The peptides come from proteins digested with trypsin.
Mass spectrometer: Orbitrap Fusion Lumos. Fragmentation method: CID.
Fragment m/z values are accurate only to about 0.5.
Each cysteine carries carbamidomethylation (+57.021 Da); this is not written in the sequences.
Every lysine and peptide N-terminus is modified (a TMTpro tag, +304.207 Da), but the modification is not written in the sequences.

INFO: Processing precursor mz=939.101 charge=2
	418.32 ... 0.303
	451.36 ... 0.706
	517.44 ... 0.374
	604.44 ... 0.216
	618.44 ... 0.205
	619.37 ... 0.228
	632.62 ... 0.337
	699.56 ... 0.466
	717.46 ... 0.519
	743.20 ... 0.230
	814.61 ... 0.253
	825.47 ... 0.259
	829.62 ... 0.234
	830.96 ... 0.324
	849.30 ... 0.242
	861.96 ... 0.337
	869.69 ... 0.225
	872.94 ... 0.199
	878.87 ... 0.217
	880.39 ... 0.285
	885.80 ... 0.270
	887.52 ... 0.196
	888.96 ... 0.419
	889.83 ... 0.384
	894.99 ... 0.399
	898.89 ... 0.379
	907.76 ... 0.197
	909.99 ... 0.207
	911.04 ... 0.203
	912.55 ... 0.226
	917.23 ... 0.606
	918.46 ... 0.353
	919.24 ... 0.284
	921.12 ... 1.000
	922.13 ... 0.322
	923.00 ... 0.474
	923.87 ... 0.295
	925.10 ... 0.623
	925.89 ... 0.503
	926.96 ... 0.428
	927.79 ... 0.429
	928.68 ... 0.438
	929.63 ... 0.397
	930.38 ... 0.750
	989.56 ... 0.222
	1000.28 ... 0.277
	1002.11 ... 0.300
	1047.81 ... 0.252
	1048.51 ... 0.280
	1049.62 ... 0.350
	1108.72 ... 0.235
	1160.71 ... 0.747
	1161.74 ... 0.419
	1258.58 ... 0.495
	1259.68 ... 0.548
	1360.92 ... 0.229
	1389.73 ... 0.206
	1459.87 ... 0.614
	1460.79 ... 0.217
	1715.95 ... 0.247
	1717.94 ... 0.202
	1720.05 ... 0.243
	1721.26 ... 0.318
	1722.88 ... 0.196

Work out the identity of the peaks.
* 418.32 = b1
* 451.36 = y1
* 517.44 = b2
* 604.44 = b3
* 699.56 = b4-H2O
* 717.46 = b4
* 814.61 = b5
* 930.38 = p-H2O++
* 1160.71 = y8
* 1161.74 = y8 isotope
* 1360.92 = y10
* 1459.87 = y11
* 1460.79 = y11 isotope

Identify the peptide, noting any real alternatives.
LVSIPELLSAVK
How sure: good
Not ruled out: none